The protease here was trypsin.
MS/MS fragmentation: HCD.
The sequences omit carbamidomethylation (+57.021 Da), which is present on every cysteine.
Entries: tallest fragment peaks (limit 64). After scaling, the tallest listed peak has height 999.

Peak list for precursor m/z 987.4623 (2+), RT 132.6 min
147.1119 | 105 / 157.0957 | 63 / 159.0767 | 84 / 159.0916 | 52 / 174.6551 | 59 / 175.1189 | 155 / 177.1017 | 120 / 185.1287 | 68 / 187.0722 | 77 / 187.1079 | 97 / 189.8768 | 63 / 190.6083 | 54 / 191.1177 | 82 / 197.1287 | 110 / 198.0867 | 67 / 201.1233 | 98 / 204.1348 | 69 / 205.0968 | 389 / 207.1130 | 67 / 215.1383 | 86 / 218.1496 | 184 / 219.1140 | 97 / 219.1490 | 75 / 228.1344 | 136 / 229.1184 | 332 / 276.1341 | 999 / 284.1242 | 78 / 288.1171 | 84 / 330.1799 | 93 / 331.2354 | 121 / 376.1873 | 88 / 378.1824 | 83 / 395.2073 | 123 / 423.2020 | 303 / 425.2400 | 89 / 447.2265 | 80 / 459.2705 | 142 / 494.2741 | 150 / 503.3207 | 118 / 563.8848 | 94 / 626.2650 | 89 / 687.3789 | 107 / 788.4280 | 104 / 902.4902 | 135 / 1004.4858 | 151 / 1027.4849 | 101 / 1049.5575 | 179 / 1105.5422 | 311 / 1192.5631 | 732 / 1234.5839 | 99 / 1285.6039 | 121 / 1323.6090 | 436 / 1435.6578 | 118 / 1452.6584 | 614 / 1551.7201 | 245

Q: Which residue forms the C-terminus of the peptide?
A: Lysine (K)

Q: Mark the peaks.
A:
- 147.1119: y1 +K
- 218.1496: y2 +A
- 331.2354: y3 +I
- 503.3207: y5 +TA
- 1004.4858: y10
- 1105.5422: y11 +T
- 1192.5631: y12 +S
- 1323.6090: y13 +M
- 1452.6584: y14 +E
- 1551.7201: y15 +V
- 205.0968: b2 +GF
- 276.1341: b3 +A
- 423.2020: b4 +F
- 201.1233: y2-NH3
- 177.1017: a2
- 395.2073: a4
- 185.1287: int(AI)
- 191.1177: int(FA-CO)
- 219.1140: int(FA)
- 229.1184: int(VE)
- 376.1873: int(FVE)
- 447.2265: int(AFVE)

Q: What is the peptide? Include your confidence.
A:
#1 GFAFVEMSTDDEAATAIAK: 0.99